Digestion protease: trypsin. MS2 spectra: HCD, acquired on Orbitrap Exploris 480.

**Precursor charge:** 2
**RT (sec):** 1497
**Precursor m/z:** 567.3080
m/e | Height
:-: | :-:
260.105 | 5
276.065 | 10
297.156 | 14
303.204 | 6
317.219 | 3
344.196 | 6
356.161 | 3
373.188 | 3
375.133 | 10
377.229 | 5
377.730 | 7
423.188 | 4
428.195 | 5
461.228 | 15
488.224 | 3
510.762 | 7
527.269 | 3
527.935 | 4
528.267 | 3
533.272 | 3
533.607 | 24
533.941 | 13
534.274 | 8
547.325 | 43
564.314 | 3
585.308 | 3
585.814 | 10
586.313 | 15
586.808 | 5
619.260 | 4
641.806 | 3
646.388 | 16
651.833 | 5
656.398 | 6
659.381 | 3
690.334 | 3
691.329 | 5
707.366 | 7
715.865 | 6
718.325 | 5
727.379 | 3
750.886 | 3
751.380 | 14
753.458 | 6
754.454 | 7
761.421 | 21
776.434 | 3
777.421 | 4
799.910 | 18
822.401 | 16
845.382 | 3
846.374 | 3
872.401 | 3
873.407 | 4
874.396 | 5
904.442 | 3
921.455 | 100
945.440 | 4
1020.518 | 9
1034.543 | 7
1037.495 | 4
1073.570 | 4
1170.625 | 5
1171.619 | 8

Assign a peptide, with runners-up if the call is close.
IVC(+57.02)DVPFVGK
ID confidence: probable, 90%
Runners-up: -

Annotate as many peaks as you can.
y3: 303.204
VPF internal: 344.196
b3: 373.188
VC(+57.02)D internal: 375.133
y8 2+: 461.228
b4: 488.224
y9 2+: 510.762
y5: 547.325
y6: 646.388
y7: 761.421
y8: 921.455
y9: 1020.518

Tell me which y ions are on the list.
y3, y5, y6, y7, y8 and y9.

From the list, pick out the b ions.
b3 and b4.

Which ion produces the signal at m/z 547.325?
The signal at m/z 547.325 is annotated y5: the last 5 residues (PFVGK), charge 1+.

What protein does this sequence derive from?
L-lysine 2,3-aminomutase (MXAN_4699, Q1D3A8), residues 385 to 394.